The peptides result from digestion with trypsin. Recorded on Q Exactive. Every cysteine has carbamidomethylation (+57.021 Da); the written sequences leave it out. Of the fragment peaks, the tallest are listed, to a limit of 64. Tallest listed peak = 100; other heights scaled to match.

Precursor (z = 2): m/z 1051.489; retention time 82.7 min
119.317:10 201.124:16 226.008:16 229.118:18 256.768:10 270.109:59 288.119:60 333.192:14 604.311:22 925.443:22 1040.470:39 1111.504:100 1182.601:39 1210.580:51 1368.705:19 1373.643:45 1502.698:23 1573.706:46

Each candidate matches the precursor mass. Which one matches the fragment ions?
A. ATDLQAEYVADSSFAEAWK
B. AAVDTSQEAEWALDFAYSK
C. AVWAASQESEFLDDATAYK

ATDLQAEYVADSSFAEAWK, listed as A. Number of matched b and y ions: 10 for A, 0 for B and 0 for C.

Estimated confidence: 0.99
Identified fragments:
- 201.124: DL-CO internal
- 229.118: DL internal
- 270.109: b3-H2O
- 288.119: b3
- 333.192: y2
- 604.311: y5
- 925.443: y8
- 1040.470: y9
- 1111.504: y10
- 1210.580: y11
- 1373.643: y12
- 1502.698: y13
- 1573.706: y14